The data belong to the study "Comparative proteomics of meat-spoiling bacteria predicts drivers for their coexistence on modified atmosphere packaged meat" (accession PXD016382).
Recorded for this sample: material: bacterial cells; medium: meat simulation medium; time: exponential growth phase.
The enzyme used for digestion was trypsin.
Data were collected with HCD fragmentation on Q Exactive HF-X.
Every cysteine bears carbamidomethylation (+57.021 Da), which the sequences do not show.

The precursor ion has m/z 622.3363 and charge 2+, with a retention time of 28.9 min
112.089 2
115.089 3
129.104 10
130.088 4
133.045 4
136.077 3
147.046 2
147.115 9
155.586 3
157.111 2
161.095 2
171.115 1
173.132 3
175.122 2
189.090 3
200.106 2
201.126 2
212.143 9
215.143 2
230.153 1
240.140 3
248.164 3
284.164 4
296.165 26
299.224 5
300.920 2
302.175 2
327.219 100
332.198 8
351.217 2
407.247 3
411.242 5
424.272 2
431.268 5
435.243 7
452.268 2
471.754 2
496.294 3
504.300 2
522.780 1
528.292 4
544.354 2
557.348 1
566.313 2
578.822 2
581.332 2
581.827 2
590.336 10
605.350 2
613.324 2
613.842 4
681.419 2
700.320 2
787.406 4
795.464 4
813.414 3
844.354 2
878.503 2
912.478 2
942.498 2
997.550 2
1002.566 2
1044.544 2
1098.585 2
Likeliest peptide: STLM(ox)NHIVGQK
Posterior probability: 0.99
Not ruled out: -
Modified residues: oxidation on M4 | Precursor error: +15.3 ppm | Matched intensity: 26% | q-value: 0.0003 | Protein match: GTPase Era (era, A0A2X0PX26) | Protein's organism: Brochothrix thermosphacta | Residues the ladder does not order: G9-Q10
Assigned peaks: 147.115: y1, 332.198: y3, 431.268: y4, 544.354: y5, 681.419: y6, 795.464: y7, 942.498: y8, 471.754: y8^2+, 528.292: y9^2+, 578.822: y10^2+, 189.090: b2, 302.175: b3, 700.320: b6, 912.478: b8, 129.104: y1-H2O, 130.088: y1-NH3, 878.503: y8-CH4SO, 496.294: y9-CH4SO^2+, 284.164: b3-H2O, 161.095: a2, 590.336: prec-CH4SO^2+, 613.324: prec-H2O^2+